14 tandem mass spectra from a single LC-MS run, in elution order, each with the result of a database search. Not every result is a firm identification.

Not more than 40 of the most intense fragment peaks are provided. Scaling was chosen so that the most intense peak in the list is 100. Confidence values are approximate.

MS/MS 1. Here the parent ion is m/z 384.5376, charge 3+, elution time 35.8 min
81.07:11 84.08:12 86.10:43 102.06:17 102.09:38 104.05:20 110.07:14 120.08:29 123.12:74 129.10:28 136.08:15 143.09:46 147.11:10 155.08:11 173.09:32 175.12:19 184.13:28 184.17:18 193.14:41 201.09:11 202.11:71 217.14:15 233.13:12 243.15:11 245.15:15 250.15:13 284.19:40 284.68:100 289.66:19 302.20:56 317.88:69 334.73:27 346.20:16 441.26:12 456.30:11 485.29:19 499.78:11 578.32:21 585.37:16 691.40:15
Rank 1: AEM[Oxidation]ILHLH[Oxidation]R
Confidence: low
Peak identities: immonium L/I 86.10 | a(2) 173.09 | y(4) 578.32 | immonium M 104.05 | y(4)^2+ 289.66 | y(1) 175.12 | immonium E 102.06 | y(5)^2+ 346.20 | y(5) 691.40 | immonium H 110.07 | y(3) 441.26 | b(2) 201.09

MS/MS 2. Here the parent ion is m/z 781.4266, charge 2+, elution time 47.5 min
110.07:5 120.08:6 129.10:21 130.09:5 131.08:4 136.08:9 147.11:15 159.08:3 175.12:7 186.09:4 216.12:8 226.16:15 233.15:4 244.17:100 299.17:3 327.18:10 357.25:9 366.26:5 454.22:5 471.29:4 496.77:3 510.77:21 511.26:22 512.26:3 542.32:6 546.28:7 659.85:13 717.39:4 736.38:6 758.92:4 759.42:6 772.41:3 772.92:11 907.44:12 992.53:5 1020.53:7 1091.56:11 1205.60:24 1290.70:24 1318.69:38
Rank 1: [Formyl]-RAAPSPQGNIANLPK
Confidence: low
Peak identities: y(2) 244.17 | b(13) 1318.69 | a(13) 1290.70 | b(12) 1205.60 | b(5) 511.26 | y(1)-H2O 129.10 | b(10)^2+ 510.77 | y(2)-H2O 226.16 | y(1) 147.11 | b(13)^2+ 659.85 | b(9) 907.44 | parent-NH3^2+ 772.92 | b(11) 1091.56 | b(3) 327.18 | y(3) 357.25 | b(11)^2+ 546.28 | b(10) 1020.53 | b(7) 736.38 | y(1)-NH3 130.09 | a(10) 992.53 | int. QG 186.09 | y(4) 471.29 | int. NIA 299.17

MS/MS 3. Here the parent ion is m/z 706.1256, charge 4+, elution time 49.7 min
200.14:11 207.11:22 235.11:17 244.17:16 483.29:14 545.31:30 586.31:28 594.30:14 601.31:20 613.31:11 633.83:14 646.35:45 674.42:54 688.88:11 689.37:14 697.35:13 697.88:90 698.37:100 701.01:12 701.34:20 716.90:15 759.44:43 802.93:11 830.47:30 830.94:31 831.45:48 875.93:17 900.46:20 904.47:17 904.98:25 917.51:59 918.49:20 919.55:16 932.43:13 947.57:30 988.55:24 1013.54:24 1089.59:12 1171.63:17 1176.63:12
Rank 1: AKAPSSPFGGLFGGNGGN[Deamidated]GAKPAAPKPAAPK picked at isotope +1
Confidence: medium
Alternative assignments: AKAPSSPFGGLFGGN[Deamidated]GGNGAKPAAPKPAAPK picked at isotope +1, very low
Protein's organism: Ectocarpus siliculosus
Peak identities under the best match: y(19)^2+ iso1 831.45 | y(19)^2+ 830.94 | y(10) 947.57 | y(20)^2+ iso1 904.98 | b(11) 1013.54 | b(10) 900.46 | y(20)^2+ 904.47 | y(2) 244.17 | y(16)^2+ 716.90 | y(5) 483.29 | b(2) 200.14

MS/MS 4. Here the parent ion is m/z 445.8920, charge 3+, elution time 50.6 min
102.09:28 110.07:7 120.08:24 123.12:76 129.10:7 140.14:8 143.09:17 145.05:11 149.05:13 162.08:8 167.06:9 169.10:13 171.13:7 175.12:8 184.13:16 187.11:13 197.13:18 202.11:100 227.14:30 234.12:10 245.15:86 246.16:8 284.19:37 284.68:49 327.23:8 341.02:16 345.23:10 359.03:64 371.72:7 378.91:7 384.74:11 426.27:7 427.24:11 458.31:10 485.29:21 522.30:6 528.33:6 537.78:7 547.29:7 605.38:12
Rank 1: NFGC[Propionamide]THFIIGR
Confidence: low
Peak identities: immonium F 120.08 | y(5) 605.38 | a(2) 234.12 | y(3) 345.23 | y(4) 458.31 | y(1) 175.12 | y(9)^2+ 537.78 | y(6)^2+ 371.72 | immonium H 110.07

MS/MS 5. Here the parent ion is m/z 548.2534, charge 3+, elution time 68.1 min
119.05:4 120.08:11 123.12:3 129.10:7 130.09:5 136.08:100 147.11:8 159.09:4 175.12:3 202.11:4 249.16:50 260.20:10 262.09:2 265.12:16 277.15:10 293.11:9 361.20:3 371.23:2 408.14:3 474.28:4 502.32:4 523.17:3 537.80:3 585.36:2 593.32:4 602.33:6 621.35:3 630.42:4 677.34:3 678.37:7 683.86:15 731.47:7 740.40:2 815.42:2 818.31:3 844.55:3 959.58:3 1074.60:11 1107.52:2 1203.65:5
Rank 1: no confident match

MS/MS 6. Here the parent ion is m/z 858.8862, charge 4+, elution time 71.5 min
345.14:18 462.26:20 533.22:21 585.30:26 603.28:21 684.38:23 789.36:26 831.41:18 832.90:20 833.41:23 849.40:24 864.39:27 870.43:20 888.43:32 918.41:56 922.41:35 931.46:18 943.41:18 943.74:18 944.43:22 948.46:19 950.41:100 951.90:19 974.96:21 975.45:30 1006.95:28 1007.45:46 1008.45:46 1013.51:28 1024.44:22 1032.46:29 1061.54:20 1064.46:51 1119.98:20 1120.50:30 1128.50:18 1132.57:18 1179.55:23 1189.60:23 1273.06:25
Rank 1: GM[Oxidation]PTSLWVSTTQDLGDDM[Dioxidation]TANLRADMDIDSK
Confidence: very low
Alternative assignments: GM[Oxidation]PTSLWVSTTQDLGDDMTANLRADM[Dioxidation]DIDSK, very low
The fragments leave the site open.
Peak identities under the best match: y(17)^2+ 950.41 | y(19)^2+ 1064.46 | y(18)^2+ iso1 1007.45 | b(8) 888.43 | b(9) 975.45 | y(18)^2+ 1006.95 | y(15)^2+ 864.39 | b(7) 789.36 | int. PTSLW 585.30 | y(23)^2+ 1273.06 | int. PTSLWV 684.38 | b(6) 603.28 | y(20)-NH3^2+ 1119.98 | b(8)-H2O 870.43 | y(4) 462.26 | y(20)^2+ 1128.50 | int. TQD 345.14

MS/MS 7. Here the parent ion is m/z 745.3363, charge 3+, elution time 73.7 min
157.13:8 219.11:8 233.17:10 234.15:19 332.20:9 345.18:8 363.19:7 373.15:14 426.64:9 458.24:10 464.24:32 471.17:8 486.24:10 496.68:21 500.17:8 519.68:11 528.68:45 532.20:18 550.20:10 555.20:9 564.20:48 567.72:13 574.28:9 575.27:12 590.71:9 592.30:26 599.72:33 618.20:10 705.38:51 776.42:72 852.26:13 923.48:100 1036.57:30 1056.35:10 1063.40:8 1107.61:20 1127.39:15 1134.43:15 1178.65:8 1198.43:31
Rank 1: DMHAM[Dioxidation]SM[Oxidation]FGAALFALQTESK
Confidence: low
Alternative assignments: DM[Dioxidation]HAMSM[Oxidation]FGAALFALQTESK, very low
The fragments leave the site open.
Protein's organism: Ectocarpus siliculosus
Peak identities under the best match: y(8) 923.48 | y(7) 776.42 | y(6) 705.38 | b(10)^2+ 564.20 | b(9)^2+ 528.68 | b(11)^2+ 599.72 | y(4) 464.24 | b(11) 1198.43 | y(9) 1036.57 | y(5) 592.30 | y(10) 1107.61 | y(2) 234.15 | b(10) 1127.39 | b(11)-CH4SO 1134.43 | b(7) 852.26 | y(5)-NH3 575.27 | b(9)-H2O^2+ 519.68 | b(9) 1056.35 | b(5) 618.20 | int. ALF 332.20 | b(11)-H2O^2+ 590.71 | b(7)^2+ 426.64 | b(10)-H2O^2+ 555.20 | y(5)-H2O 574.28 | b(8)^2+ 500.17 | y(3)-H2O 345.18 | int. FA 219.11 | y(11) 1178.65 | b(10)-CH4SO 1063.40 | y(3) 363.19

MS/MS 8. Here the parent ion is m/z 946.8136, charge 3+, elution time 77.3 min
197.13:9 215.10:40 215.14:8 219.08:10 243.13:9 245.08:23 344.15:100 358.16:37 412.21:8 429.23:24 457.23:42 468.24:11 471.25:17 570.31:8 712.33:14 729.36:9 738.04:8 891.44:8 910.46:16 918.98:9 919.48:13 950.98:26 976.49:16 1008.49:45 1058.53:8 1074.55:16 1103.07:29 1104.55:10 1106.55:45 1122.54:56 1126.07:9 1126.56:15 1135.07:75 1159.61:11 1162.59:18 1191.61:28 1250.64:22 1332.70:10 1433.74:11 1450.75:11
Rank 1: VDEILGPVN[Deamidated]GVM[Oxidation]FTVKPDTGVNASSFK
Confidence: fairly high
Calculated mass: 2837.4157 Da | Share of listed intensity explained: 87% | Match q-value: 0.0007 | Protein's organism: Ectocarpus siliculosus
Peak identities: b(3) 344.15 | y(22)^2+ 1135.07 | y(11) 1122.54 | y(21)^2+ 1106.55 | y(19)^2+ 1008.49 | b(4) 457.23 | b(2) 215.10 | int. DEI 358.16 | y(22)-CH4SO^2+ 1103.07 | y(23)^2+ 1191.61 | y(18)^2+ 950.98 | a(4) 429.23 | int. DE 245.08 | y(12) 1250.64 | int. DEIL 471.25 | y(21)-CH4SO^2+ 1074.55 | y(9) 910.46 | y(19)-CH4SO^2+ 976.49 | y(22)-H2O^2+ iso1 1126.56 | y(18)-CH4SO^2+ iso1 919.48 | y(4) 468.24 | y(23)-CH4SO^2+ 1159.61 | y(14) 1450.75 | int. PV 197.13 | int. EI 243.13 | y(22)-H2O^2+ 1126.07 | y(18)-CH4SO^2+ 918.98 | int. EI-CO 215.14 | b(5) 570.31

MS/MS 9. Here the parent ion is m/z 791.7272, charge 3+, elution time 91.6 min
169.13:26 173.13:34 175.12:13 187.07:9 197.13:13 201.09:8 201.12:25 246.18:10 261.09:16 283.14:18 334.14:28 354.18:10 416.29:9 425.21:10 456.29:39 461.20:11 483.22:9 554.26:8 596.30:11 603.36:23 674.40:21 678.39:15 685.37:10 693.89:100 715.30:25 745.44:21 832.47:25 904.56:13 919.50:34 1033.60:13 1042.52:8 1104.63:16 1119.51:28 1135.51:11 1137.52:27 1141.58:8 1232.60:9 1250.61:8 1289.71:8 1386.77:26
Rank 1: TVMEIDTVGVFNM[Oxidation]SSAAFPALR picked at isotope +1
Confidence: fairly high
Calculated mass: 2371.1552 Da | Share of listed intensity explained: 33% | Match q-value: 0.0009 | Protein's organism: Ectocarpus siliculosus
Peak identities: y(4) 456.29 | a(2) 173.13 | y(9) 919.50 | b(2) 201.12 | y(8) 832.47 | y(5) 603.36 | y(6) 674.40 | y(7) 745.44 | y(1) 175.12 | b(4) 461.20

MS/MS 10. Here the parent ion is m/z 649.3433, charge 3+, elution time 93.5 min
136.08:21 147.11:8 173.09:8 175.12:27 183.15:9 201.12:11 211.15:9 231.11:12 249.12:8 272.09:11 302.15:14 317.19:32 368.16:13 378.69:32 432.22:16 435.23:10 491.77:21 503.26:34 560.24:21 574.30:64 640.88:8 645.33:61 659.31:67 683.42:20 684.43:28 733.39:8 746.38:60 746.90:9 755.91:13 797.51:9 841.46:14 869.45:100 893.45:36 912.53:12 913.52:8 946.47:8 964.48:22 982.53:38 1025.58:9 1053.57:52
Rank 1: [Formyl]-YRPDVPILAFTAAADAAR
Confidence: medium
Peak identities: b(7) 869.45 | b(5) 659.31 | y(6) 574.30 | y(7) 645.33 | y(8) 746.38 | b(9) 1053.57 | b(8) 982.53 | y(9) 893.45 | y(5) 503.26 | b(6)^2+ 378.69 | y(3) 317.19 | y(1) 175.12 | y(10) 964.48 | b(4) 560.24 | immonium Y 136.08 | b(8)^2+ 491.77 | y(4) 432.22 | a(7) 841.46 | int. FT-H2O 231.11 | b(7)^2+ 435.23 | int. PI 211.15 | int. PI-CO 183.15 | a(9) 1025.58 | y(10)-H2O 946.47 | int. FT 249.12 | int. TA 173.09

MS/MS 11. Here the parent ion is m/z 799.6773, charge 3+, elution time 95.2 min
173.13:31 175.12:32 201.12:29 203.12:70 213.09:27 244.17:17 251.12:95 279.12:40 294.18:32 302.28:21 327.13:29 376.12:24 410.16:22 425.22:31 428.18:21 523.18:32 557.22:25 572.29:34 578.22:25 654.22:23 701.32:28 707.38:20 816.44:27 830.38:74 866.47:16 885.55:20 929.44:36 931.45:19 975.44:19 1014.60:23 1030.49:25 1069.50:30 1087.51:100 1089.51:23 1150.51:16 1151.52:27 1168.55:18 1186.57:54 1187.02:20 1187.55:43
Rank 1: FMEDMPDNTEVGTVEEFMFK picked at isotope +1
Confidence: high
Calculated mass: 2395.0058 Da | Share of listed intensity explained: 62% | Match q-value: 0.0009 | Protein's organism: Ectocarpus siliculosus
Peak identities: y(9) 1087.51 | a(2) 251.12 | y(6) 830.38 | y(10) 1186.57 | b(2) 279.12 | y(7) 929.44 | y(4) 572.29 | y(2) 294.18 | b(4) 523.18 | int. TV-CO 173.13 | y(3) 425.22 | y(9)-H2O 1069.50 | int. PDN 327.13 | int. TV 201.12 | int. PD 213.09 | int. PDNTE 557.22 | y(8) 1030.49 | int. MED 376.12 | b(5) 654.22 | int. PDNT 428.18 | y(10)-H2O 1168.55

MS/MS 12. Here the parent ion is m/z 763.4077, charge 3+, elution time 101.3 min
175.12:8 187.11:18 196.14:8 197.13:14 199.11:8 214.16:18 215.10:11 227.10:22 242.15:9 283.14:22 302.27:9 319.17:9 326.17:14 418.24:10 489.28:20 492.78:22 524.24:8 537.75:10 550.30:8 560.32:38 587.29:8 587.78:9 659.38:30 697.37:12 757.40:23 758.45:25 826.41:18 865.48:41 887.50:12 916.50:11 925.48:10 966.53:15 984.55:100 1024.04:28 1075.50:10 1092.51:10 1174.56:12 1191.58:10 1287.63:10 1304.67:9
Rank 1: QLDTTPATIEVLPEVVAAVSGR, carrying a sodium ion in place of a proton (+21.982 Da) at an undetermined site
Confidence: fairly high
Protein's organism: Ectocarpus siliculosus
Peak identities: y(10) 984.55 | y(17)^2+ 865.48 | y(6) 560.32 | y(7) 659.38 | y(20)^2+ 1024.04 | y(8) 758.45 | parent-H2O^3+ 757.40 | int. PE 227.10 | y(10)^2+ 492.78 | y(5) 489.28 | int. VS 187.11 | a(2) 214.16 | y(19)^2+ 966.53 | int. PEV 326.17 | y(9) 887.50 | b(11)-NH3 1174.56 | b(11) 1191.58 | y(4) 418.24 | b(10) 1092.51 | b(10)-NH3 1075.50 | b(12)-NH3 1287.63 | b(12) 1304.67 | y(3) 319.17 | b(2) 242.15 | int. TP 199.11 | y(1) 175.12

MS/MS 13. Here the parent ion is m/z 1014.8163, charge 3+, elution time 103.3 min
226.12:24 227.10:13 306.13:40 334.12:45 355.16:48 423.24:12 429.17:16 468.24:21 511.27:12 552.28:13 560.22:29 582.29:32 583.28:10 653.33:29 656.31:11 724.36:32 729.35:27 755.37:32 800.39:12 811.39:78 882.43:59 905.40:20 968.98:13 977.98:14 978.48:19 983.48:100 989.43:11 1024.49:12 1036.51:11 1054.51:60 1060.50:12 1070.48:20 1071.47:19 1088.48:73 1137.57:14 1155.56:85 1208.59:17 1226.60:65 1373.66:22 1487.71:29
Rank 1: M[Oxidation]WPEW[Oxidation]LNVPQELNFATATASATETFR
Confidence: low
Alternative assignments: MW[Oxidation]PEW[Oxidation]LNVPQELNFATATASATETFR, very low
The fragments leave the site open.
Peak identities under the best match: y(9) 983.48 | y(11) 1155.56 | y(7) 811.39 | b(8) 1088.48 | y(12) 1226.60 | y(10) 1054.51 | y(8) 882.43 | int. PQE 355.16 | b(2) 334.12 | a(2) 306.13 | y(6) 724.36 | int. PEW[Oxidation]LNV 755.37 | int. PQELN 582.29 | y(14) 1487.71 | y(5) 653.33 | b(4) 560.22 | int. PQELNF 729.35 | int. PQ 226.12 | y(13) 1373.66 | int. PQEL 468.24 | b(8)-H2O 1070.48 | y(18)^2+ iso1 978.48 | b(8)-NH3 1071.47 | y(12)-H2O 1208.59 | int. PEW[Oxidation] 429.17 | y(18)^2+ 977.98 | y(4) 552.28 | int. PE 227.10 | y(18)-H2O^2+ 968.98 | a(8) 1060.50 | y(3) 423.24 | b(8)-CH4SO 1024.49 | int. PEW[Oxidation]LN 656.31 | y(10)-H2O 1036.51

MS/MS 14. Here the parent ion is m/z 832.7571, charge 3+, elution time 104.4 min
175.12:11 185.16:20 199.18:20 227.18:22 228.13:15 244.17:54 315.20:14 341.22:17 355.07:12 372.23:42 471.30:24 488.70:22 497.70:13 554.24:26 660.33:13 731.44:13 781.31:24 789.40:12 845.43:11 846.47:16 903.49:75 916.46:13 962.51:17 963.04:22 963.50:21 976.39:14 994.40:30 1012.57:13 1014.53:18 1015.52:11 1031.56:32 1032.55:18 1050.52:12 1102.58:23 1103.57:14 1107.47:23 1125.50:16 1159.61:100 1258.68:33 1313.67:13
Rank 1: TSTC[Propionamide]M[Oxidation]AVGSSLLVGAQGDFIVGAPK
Confidence: medium
Peak identities: y(12) 1159.61 | y(9) 903.49 | y(2) 244.17 | y(4) 372.23 | y(13) 1258.68 | y(10) 1031.56 | b(10)-H2O 994.40 | b(7) 781.31 | y(5) 471.30 | y(11) 1102.58 | b(11)-H2O 1107.47 | int. LL 227.18 | int. LL-CO 199.18 | y(10)-NH3 1014.53 | int. LVGA 341.22 | b(11) 1125.50 | y(8) 846.47 | int. AVG 228.13 | y(3) 315.20 | y(7) 731.44

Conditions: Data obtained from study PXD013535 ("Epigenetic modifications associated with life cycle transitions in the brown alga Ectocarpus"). The sample originates from Ectocarpus siliculosus. Experimental condition: strain: Ec32; material: histones from isolated nuclei; extract: acid-extracted histones, SDS-PAGE gel band, protease digest. The proteins had been digested by trypsin. Instrument: Q Exactive HF-X; fragmentation: HCD.